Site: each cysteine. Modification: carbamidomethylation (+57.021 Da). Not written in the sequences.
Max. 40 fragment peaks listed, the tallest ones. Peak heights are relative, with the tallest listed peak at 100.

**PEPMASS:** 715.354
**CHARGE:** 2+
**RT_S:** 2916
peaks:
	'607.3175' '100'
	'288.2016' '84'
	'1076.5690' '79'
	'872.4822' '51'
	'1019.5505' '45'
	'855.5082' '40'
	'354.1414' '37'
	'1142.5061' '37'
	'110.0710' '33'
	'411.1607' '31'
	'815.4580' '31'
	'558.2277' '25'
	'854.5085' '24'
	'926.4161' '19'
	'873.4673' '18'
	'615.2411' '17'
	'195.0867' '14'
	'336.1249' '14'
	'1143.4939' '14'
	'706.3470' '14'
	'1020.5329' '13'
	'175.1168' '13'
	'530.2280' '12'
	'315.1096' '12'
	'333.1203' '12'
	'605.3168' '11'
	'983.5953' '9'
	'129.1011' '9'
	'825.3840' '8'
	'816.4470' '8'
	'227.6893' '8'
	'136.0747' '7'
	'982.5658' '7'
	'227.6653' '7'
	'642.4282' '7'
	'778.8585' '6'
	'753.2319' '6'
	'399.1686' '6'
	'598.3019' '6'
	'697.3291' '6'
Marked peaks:
- 175.1168: y(1) +R
- 288.2016: y(2) +I
- 605.3168: y(5) +TTD
- 815.4580: y(7) +PI
- 872.4822: y(8) +G
- 1019.5505: y(9) +F
- 1076.5690: y(10) +G
- 607.3175: y(11)++ +H
- 354.1414: b(3) +SEH
- 411.1607: b(4) +G
- 558.2277: b(5) +F
- 825.3840: b(8) +GPI
- 1142.5061: b(11) +TTD
- 336.1249: b(3)-H2O
- 706.3470: parent-H2O++
- 195.0867: internal HG
- 110.0710: immonium H
Likeliest peptide: SEHGFGPITTDIR (prob. 0.99)
Modifications: none | Calculated monoisotopic mass: 1428.6997 Da | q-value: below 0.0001 | Peptide ends: one end was not made by the enzyme | Order not shown by the fragments: S1-E2, P7-I8, T9-D11

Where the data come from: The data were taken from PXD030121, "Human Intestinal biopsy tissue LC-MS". Sample from Homo sapiens. Peptides were generated by digestion with trypsin. Setup: Orbitrap Exploris 480, HCD.